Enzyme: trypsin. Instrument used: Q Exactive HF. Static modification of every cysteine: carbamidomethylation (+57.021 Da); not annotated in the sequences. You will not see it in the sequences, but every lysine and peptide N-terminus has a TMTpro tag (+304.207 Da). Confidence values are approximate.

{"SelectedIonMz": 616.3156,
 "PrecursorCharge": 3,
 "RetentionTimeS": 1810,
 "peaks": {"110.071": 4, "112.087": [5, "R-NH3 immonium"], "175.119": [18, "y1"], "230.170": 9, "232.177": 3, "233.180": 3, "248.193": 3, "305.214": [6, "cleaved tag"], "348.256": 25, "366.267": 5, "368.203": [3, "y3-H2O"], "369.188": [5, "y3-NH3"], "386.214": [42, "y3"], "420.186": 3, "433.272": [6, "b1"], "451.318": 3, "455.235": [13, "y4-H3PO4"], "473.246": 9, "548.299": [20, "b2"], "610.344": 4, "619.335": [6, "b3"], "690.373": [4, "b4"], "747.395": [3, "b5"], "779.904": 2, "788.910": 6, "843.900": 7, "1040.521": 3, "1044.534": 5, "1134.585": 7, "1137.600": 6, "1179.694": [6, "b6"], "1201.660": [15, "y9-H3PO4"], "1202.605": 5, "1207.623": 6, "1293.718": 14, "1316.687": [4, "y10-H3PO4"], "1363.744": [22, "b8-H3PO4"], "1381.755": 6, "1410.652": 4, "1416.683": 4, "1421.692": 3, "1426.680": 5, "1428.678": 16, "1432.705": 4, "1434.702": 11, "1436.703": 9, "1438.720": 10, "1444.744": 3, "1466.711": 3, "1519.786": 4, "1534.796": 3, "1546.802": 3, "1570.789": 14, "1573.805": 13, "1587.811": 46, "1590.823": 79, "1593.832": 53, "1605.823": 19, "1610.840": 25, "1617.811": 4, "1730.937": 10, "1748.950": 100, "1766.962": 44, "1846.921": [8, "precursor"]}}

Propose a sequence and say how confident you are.
* QDAAGKDS(ph)PNR (99%)

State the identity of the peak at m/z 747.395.
At m/z 747.395 the ion is b5, which denotes the first 5 residues (QDAAG), charge 1+.

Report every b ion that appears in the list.
b1, b2, b3, b4, b5 and b6.